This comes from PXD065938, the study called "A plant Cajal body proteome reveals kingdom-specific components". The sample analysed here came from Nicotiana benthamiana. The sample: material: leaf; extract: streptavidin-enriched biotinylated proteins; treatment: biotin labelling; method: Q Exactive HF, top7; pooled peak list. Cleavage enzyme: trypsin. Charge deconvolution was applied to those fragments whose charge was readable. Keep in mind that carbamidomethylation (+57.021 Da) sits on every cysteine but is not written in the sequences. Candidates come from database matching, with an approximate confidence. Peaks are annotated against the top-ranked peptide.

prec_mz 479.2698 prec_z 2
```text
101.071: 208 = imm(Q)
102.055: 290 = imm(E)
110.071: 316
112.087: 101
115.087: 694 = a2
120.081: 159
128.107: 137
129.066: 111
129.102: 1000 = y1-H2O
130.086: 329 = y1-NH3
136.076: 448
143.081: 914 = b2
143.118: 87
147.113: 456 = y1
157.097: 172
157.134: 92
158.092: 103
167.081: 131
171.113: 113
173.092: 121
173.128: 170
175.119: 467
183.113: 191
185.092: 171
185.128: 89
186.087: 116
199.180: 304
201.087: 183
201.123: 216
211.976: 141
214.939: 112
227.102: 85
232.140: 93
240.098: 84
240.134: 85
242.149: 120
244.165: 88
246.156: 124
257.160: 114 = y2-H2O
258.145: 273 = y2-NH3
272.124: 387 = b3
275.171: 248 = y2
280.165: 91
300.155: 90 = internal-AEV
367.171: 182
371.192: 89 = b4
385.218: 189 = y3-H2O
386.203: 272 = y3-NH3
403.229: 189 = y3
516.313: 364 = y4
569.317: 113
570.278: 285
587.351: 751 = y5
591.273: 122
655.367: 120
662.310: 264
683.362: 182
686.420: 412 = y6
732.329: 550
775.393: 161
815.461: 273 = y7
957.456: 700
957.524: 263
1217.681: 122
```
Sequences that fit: {"AAEVALQQK": "secure"}
PTMs: none
Elemental formula: C41H72N12O14
Calculated mass: 956.5291 Da
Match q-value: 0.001
Neutral mass: 956.525 Da
Residues whose order the peaks leave open: none